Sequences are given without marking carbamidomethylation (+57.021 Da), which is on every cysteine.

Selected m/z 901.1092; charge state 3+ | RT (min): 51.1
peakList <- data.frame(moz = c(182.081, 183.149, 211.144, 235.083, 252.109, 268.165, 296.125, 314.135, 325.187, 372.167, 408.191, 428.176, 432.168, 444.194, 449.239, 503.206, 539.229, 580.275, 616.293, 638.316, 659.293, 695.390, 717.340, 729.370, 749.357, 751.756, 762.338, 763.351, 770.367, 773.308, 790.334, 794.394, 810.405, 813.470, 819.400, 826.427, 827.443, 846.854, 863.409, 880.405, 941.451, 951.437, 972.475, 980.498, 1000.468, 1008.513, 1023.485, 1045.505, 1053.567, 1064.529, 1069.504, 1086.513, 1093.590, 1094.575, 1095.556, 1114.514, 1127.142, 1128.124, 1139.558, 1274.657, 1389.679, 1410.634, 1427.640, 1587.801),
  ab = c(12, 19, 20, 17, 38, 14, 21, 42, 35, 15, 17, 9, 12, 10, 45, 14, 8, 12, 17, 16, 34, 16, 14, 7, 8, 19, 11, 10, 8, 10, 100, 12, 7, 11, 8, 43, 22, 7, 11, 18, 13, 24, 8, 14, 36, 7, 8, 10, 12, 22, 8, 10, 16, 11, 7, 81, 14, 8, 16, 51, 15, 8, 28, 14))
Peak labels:
- y1 +Y, 182.081
- y4 +PGL, 449.239
- y5 +M, 580.275
- y6 +H, 717.340
- y7 +Y, 880.405
- y8 +A, 951.437
- y9 +L, 1064.529
- y11 +PL, 1274.657
- y12 +D, 1389.679
- y14 +PT, 1587.801
- y14++, 794.394
- b2 +NH, 252.109
- b5 +PFY, 659.293
- b6 +M, 790.334
- b7++ +P, 444.194
- b8 +L, 1000.468
- b9 +N, 1114.514
- b12 +PTD, 1427.640
- b14++ +PL, 819.400
- b2-NH3, 235.083
- b6-NH3, 773.308
- b12-NH3, 1410.634
- a6, 762.338
- a8, 972.475
- a9, 1086.513
- PL-CO internal, 183.149
- PL internal, 211.144
- PGL internal, 268.165
- PTD-H2O internal, 296.125
- PTD internal, 314.135
- PLN internal, 325.187
- AYH internal, 372.167
- PFY internal, 408.191
- NPTD internal, 428.176
- YHM internal, 432.168
- AYHM internal, 503.206
- PFYM internal, 539.229
- PLNPTD internal, 638.316
- PLLAYH internal, 695.390
Best hit: NHPFYMPLNPTDPLLAYHMPGLY, probability 99%
PTMs: none | Formula: C128H181N29O32S2 | Mass error: +7.0 ppm | Bonds covered: 15 of 22 | Neutral mass: 2700.306 Da

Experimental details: The sample was prepared from Homo sapiens. Sample details: run type: fraction series; material: cell lysate tryptic digest; method: 2D SCX-RP UHPLC-MS/MS, short gradients; fraction: SCX 500 mM salt step. MS2 fragmentation method: HCD.